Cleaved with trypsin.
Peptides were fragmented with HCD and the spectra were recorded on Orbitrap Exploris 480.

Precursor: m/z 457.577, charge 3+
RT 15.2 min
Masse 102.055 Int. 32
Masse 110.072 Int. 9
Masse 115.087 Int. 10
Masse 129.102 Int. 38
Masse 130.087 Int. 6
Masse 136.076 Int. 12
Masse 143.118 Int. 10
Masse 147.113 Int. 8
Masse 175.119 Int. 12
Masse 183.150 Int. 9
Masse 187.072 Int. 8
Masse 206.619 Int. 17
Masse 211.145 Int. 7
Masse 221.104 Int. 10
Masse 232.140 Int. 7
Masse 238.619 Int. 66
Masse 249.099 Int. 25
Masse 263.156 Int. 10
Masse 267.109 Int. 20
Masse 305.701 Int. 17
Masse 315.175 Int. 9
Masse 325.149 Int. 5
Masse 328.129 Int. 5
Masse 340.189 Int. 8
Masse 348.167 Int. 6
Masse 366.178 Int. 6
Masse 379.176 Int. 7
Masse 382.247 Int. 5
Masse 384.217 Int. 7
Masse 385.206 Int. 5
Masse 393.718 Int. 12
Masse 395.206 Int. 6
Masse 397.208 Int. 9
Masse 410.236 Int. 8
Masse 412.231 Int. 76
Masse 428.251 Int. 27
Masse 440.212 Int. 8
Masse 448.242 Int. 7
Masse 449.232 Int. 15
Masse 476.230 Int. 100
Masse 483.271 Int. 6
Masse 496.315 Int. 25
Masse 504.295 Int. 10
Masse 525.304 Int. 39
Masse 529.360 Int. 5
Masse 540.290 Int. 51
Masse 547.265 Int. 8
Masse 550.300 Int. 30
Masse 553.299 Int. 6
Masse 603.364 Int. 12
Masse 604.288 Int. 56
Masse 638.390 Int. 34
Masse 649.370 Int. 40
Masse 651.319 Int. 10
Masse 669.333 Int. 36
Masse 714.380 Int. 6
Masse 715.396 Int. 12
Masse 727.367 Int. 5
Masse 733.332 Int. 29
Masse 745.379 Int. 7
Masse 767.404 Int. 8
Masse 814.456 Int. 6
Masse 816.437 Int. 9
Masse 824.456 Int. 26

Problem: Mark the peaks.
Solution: [(102.055, "imm. E"), (175.119, "y1"), (206.619, "y4-CH4SO²⁺"), (232.140, "y2"), (238.619, "y4²⁺"), (263.156, "b5²⁺"), (340.189, "int(PLE)"), (379.176, "y3"), (384.217, "b7²⁺"), (397.208, "int(ADPL)"), (410.236, "b4-H2O"), (412.231, "y4-CH4SO"), (428.251, "b4"), (476.230, "y4"), (483.271, "y5-CH4SO"), (525.304, "b5"), (540.290, "y6-CH4SO"), (547.265, "y5"), (604.288, "y6"), (638.390, "b6"), (669.333, "y7-CH4SO"), (733.332, "y7"), (824.456, "b8")]

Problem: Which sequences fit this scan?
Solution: LKADPLEGAPM(+15.99)GR
Estimated confidence: confident

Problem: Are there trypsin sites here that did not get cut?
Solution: Missed after K2; count 1.

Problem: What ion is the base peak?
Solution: At m/z 476.230 the ion is y4, which denotes the last 4 residues (PMGR), charge 1+.